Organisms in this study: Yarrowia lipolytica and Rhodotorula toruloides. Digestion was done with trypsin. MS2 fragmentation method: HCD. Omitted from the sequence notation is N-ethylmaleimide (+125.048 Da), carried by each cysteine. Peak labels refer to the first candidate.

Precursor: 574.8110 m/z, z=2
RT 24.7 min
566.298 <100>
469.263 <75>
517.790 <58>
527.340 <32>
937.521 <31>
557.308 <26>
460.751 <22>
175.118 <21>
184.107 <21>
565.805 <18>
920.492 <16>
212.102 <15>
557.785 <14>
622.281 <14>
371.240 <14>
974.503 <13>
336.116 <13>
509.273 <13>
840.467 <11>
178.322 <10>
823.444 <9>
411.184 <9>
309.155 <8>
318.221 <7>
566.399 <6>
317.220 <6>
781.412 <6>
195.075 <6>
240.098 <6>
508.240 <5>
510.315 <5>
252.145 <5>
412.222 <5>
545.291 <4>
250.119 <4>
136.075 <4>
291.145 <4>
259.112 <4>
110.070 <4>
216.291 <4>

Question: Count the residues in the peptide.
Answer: Residues: 10.

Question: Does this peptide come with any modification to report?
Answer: None to report.

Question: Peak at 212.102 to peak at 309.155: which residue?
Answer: A gap of 97.053 fits proline (P), residue mass 97.053.

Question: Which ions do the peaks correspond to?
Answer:
y1 175.118
y3 371.240
y4 527.340
y7 840.467
y8 937.521
y8++ 469.263
y9++ 517.790
b2 212.102
b3 309.155
b6 622.281
b9 974.503
y4-NH3 510.315
y7-NH3 823.444
y7-NH3++ 412.222
y8-NH3 920.492
y8-NH3++ 460.751
y9-NH3++ 509.273
b2-NH3 195.075
b3-H2O 291.145
a2 184.107
precursor-H2O++ 565.805
precursor-NH3++ 566.298
internal PPTD 411.184
internal PPPTD 508.240

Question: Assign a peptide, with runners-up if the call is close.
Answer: NPPPTDRPVR
Match confidence: secure
Lower-ranked matches: -

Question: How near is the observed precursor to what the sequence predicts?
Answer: Theoretical m/z 574.8122; mass error -2.1 ppm.

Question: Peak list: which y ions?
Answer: y1, y3, y4, y7, y8 and y9.

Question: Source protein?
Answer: choline-phosphate cytidylyltransferase (Rt10032_c22g6550, A0A511KQA7, Rhodotorula toruloides), residues 343 to 352; number of other genes with the same peptide: 3.

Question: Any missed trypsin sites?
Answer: None present.